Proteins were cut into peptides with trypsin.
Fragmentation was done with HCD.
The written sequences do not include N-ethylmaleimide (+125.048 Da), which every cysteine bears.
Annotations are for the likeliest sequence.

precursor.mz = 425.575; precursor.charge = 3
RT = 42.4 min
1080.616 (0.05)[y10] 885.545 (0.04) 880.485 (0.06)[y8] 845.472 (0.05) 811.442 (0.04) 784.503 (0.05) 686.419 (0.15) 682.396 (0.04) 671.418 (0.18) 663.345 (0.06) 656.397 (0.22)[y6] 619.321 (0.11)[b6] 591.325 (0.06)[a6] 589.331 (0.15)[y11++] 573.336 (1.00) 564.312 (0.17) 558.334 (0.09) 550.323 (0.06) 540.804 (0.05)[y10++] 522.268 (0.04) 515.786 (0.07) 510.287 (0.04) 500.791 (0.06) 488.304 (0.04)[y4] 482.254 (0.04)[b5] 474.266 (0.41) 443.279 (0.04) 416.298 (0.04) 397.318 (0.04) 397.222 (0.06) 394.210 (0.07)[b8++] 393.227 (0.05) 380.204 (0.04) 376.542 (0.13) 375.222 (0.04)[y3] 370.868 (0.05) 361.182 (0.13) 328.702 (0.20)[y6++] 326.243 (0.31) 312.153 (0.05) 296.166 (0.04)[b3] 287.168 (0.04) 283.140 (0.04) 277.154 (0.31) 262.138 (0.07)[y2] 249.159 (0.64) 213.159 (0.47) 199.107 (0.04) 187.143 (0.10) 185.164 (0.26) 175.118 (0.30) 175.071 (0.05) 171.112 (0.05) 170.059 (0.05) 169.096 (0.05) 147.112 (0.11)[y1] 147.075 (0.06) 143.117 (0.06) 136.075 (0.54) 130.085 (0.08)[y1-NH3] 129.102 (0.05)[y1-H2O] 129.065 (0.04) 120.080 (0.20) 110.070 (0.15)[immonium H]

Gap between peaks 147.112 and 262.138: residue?
The gap equals 115.026 and corresponds to aspartate (D), which has a residue mass of 115.027.

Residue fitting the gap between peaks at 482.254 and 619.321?
The distance between the peaks is 137.067, which fits the residue mass of histidine (H), 137.059.

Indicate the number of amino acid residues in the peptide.
It contains 12 residues.

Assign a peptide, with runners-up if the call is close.
PPTVSHPALLDK
Confidence: 0.99
Other contenders: nothing close

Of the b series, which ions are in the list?
b3, b5, b6 and b8.

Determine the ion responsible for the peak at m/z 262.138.
For m/z 262.138, the assignment is y2: the last 2 residues (DK), charge 1+.

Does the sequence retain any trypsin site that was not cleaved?
No, none.